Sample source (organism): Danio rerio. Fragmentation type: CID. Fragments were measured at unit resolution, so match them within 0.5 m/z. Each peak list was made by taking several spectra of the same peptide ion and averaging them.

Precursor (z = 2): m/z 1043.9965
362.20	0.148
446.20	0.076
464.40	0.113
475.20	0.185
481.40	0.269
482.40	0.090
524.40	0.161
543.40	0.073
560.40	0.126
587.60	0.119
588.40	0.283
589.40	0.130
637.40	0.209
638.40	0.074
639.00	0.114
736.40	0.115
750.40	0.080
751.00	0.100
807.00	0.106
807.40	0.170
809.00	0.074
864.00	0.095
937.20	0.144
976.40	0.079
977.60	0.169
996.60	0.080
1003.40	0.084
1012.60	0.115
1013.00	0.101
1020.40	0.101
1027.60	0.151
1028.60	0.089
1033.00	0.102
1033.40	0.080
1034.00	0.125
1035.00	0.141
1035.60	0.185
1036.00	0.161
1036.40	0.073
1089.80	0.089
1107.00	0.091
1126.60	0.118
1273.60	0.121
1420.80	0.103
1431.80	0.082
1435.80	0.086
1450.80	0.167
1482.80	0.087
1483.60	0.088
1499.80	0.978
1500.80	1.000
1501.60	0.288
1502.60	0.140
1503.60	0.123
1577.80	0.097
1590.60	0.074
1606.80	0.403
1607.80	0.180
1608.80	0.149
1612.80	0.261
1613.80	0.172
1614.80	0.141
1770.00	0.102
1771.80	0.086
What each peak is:
- 362.20: b3
- 475.20: b4
- 481.40: y4
- 482.40: y4 iso1
- 560.40: a5
- 588.40: b5
- 589.40: b5 iso1
- 637.40: y6
- 638.40: y6 iso1
- 736.40: y7
- 750.40: y14++
- 807.00: y15++
- 977.60: y18-H2O++
- 1027.60: y10
- 1028.60: y10 iso1
- 1035.00: parent-H2O++
- 1126.60: y11
- 1273.60: y12
- 1450.80: b13
- 1499.80: y14
- 1500.80: y14 iso1
- 1606.80: b15
- 1607.80: b15 iso1
- 1612.80: y15
- 1613.80: y15 iso1
- 1770.00: b16
Best hit: DM[Oxidation]VILPEM[Oxidation]VGSM[Oxidation]VGVYNGK
Conf.: 99%
Intensity explained: 58%
Backbone bonds with an ion: 10 of 18
Residues whose order the peaks leave open: D1-V3, P6-E7, G10-M12, G14-V15, N17-K19